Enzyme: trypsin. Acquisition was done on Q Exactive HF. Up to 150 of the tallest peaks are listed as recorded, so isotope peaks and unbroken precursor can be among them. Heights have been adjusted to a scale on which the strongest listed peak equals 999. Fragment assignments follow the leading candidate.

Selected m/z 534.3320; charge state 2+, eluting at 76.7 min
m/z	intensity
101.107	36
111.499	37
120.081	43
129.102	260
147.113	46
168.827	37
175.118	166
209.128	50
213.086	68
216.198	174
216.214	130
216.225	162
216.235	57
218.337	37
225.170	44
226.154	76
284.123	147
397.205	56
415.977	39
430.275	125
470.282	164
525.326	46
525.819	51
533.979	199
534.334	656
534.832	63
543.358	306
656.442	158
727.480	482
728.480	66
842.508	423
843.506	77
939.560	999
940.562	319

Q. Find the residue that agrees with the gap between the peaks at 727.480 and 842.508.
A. The residue mass of aspartate (D) is 115.027, which matches the gap of 115.028.

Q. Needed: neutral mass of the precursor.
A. The value is 1066.649 Da, the product of (m/z − 1.00728) and 2.

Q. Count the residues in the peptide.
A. Peptide length = 10 residues.

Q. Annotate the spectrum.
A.
ion	m/z
y1 +R	175.118
y4 +AIA	430.275
y5 +L	543.358
y6 +I	656.442
y7 +A	727.480
y8 +D	842.508
y9 +P	939.560
y9²⁺	470.282
b2 +KP	226.154
b2-NH3	209.128
a1	101.107
precursor-H2O²⁺	525.326
precursor-NH3²⁺	525.819
precursor²⁺	534.334
int PD	213.086
int PDA	284.123
int PDAI	397.205
precursor²⁺+i	534.832
y7+i	728.480
y8+i	843.506
y9+i	940.562

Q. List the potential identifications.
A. KPDAILAIAR - almost certain